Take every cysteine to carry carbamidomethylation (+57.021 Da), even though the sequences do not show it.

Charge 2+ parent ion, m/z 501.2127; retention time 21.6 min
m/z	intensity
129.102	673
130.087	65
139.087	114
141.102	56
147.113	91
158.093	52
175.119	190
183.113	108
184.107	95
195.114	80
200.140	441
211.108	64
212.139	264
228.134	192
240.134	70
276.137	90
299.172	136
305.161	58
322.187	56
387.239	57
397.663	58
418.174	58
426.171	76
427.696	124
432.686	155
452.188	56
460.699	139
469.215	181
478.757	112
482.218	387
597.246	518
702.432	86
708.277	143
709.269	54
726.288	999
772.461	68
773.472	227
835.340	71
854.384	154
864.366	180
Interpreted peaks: 175.119 is y(1), 322.187 is y(2), 482.218 is y(3), 597.246 is y(4), 726.288 is y(5), 854.384 is y(6), 427.696 is y(6)^2, 276.137 is b(2), 158.093 is y(1)-NH3, 305.161 is y(2)-NH3, 708.277 is y(5)-H2O, 212.139 is b(2)-CH4SO, 469.215 is prec-CH4SO^2
Best match: M[Oxidation]KEDCFR
Confidence in the match: very strong
PTMs: oxidation on M1
Monoisotopic mass: 1000.4106 Da
Matched intensity: 47%
Bond coverage: 6 of 6
Protein's organism: Homo sapiens
Residues the ladder does not order: none

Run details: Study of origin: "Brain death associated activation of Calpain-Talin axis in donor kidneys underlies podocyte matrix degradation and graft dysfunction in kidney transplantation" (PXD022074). The sample was obtained from Homo sapiens. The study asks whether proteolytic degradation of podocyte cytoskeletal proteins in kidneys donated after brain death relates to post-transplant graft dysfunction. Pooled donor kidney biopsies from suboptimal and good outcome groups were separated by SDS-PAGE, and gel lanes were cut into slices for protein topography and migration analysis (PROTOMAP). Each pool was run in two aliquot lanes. Sample details: run type: fraction series; material: kidney cortex biopsy, pooled; fraction: gel slice 20. The protease used was trypsin. Analysis was carried out on Q Exactive HF.